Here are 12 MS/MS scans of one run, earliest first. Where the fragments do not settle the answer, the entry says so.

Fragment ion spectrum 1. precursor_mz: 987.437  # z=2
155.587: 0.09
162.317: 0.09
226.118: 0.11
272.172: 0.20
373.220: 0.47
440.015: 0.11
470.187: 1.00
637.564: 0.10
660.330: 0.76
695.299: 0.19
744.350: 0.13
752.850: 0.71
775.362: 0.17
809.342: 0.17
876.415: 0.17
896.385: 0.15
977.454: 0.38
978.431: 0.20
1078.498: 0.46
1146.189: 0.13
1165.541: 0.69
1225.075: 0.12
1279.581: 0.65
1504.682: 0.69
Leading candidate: no confident match
Precursor neutral mass: 1972.859 Da

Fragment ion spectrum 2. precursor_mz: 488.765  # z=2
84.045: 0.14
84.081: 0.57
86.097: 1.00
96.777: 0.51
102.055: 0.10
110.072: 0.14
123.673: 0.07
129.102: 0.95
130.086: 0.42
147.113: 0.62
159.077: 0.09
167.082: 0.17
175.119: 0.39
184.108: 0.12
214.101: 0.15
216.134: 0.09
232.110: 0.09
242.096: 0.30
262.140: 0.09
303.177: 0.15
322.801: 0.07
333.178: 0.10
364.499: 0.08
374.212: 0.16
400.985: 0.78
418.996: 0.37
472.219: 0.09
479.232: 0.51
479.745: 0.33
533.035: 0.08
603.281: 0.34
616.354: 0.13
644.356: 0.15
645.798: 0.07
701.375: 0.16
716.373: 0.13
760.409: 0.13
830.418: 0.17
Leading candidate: no confident match
Precursor neutral mass: 975.515 Da

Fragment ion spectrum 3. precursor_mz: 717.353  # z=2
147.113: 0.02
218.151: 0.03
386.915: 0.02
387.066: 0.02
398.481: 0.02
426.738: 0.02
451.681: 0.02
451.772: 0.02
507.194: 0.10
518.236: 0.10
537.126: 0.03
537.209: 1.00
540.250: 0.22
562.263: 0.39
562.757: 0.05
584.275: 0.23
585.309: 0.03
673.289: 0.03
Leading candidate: unassigned
Precursor neutral mass: 1432.691 Da

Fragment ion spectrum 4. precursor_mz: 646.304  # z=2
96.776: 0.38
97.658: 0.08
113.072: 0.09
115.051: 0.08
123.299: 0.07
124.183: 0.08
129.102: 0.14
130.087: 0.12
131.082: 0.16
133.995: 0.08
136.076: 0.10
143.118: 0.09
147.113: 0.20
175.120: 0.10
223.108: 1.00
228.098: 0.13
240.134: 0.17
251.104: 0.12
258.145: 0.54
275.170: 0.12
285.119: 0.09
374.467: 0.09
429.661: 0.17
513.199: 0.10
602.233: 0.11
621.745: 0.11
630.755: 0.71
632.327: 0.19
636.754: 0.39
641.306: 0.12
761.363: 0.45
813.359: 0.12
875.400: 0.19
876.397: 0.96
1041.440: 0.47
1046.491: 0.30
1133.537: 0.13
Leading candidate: unassigned
Precursor neutral mass: 1290.593 Da

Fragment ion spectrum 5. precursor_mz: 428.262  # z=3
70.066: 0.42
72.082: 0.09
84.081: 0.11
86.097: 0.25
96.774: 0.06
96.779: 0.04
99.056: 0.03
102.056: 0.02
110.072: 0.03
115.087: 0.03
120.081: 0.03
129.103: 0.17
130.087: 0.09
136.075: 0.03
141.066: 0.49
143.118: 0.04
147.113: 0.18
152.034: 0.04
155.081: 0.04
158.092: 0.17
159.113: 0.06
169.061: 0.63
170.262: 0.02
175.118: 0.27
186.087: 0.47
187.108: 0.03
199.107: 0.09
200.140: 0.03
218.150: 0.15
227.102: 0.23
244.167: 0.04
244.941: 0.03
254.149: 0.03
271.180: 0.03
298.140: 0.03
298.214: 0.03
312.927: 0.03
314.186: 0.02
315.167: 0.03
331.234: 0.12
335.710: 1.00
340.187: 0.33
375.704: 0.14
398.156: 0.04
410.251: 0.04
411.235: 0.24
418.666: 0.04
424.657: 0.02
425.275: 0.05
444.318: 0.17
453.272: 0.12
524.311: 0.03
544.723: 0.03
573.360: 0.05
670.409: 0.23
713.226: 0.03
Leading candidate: TITGPIQQLIAK
Chance of being right: 0.70
Other contenders: nothing close
Precursor neutral mass: 1281.764 Da
Peaks accounted for: Imm-P 70.066, Imm-K-NH3 84.081, Imm-L/I 86.097, y1-H2O 129.103, y1-NH3 130.087, y1 147.113, y2-H2O 200.140, y2 218.150, y3 331.234, y4 444.318

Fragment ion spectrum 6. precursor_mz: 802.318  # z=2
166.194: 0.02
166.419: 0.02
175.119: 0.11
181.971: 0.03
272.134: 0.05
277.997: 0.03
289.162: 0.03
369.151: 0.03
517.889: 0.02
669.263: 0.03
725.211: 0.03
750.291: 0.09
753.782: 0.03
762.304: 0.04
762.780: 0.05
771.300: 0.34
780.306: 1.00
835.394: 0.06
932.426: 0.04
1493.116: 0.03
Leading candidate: no peptide assigned
Precursor neutral mass: 1602.621 Da

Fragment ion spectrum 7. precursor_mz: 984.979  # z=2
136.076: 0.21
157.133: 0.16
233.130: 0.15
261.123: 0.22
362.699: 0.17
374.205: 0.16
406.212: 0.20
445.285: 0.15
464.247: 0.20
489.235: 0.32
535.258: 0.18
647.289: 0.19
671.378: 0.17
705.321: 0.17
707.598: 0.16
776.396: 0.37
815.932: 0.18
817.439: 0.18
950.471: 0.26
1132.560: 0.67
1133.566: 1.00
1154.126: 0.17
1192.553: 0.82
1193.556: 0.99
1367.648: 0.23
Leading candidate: no peptide assigned
Precursor neutral mass: 1967.943 Da

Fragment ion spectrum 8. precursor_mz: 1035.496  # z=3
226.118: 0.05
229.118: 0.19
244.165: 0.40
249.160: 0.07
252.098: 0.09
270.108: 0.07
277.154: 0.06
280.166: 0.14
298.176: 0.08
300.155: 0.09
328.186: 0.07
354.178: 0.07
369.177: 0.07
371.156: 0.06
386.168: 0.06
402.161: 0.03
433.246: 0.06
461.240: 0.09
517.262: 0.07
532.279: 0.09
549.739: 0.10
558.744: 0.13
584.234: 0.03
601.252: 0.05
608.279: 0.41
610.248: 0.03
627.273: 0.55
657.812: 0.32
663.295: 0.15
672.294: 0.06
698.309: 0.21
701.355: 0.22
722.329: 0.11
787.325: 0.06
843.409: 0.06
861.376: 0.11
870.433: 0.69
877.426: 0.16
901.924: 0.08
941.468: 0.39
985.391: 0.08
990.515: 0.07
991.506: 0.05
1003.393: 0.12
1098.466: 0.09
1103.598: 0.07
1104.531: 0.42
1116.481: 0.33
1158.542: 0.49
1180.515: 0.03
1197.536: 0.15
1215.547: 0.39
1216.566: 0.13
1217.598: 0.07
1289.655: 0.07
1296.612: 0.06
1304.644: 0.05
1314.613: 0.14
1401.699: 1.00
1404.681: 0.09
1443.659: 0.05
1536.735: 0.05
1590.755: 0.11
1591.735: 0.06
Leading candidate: no confident match
Precursor neutral mass: 3103.466 Da

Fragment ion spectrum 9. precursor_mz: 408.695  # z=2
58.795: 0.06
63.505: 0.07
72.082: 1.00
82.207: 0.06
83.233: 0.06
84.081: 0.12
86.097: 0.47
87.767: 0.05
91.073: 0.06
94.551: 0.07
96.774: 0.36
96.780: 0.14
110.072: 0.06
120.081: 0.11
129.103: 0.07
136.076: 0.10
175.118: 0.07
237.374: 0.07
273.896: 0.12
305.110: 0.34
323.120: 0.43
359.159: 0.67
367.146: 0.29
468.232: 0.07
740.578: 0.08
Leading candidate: none found
Precursor neutral mass: 815.375 Da

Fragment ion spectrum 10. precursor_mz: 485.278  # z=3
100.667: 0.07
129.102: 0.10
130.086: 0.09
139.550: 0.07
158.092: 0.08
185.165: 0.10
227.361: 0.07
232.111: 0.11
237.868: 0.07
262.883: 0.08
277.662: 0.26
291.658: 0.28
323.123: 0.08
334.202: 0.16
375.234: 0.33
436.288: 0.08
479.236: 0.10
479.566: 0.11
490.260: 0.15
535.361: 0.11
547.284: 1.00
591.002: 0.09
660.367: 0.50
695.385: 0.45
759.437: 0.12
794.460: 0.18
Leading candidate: none found
Precursor neutral mass: 1452.812 Da

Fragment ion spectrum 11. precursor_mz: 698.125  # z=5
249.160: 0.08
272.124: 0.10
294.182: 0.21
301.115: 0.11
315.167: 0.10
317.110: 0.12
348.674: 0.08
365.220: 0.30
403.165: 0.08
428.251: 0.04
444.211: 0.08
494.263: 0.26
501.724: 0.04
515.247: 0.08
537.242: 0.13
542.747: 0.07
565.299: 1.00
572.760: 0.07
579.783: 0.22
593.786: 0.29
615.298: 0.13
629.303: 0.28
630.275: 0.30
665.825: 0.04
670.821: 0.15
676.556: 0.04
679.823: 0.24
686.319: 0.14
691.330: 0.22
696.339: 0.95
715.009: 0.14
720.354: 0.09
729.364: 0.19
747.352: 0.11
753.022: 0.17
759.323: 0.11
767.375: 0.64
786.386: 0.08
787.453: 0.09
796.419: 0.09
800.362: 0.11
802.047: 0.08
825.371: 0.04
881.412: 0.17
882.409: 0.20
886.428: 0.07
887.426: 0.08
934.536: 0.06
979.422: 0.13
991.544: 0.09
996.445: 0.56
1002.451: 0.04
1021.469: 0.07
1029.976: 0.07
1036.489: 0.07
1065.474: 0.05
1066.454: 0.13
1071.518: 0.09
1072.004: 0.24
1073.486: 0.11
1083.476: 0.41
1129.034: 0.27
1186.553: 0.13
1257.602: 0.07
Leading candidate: not identified
Precursor neutral mass: 3485.589 Da

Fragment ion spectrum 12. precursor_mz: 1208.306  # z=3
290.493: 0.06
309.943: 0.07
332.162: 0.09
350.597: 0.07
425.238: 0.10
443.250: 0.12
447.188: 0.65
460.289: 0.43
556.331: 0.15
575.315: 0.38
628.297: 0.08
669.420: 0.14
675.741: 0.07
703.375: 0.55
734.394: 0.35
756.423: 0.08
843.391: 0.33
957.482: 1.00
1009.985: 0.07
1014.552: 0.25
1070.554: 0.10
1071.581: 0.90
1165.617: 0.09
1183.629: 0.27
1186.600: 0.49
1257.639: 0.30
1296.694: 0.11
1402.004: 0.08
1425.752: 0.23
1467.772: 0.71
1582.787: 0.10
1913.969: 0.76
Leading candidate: no confident match
Precursor neutral mass: 3621.896 Da

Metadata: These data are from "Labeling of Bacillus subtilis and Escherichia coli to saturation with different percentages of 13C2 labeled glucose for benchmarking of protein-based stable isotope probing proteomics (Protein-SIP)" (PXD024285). The study's record names Escherichia coli and Bacillus subtilis subsp. subtilis 6051-HGW. Sample details: strain: K12; material: cells; medium: M9 minimal medium with glucose; treatment: glucose-2-13C labeling; dose: 0% 13C2 glucose (natural abundance). Protease used: trypsin. Recorded with HCD fragmentation (instrument: Q Exactive Plus).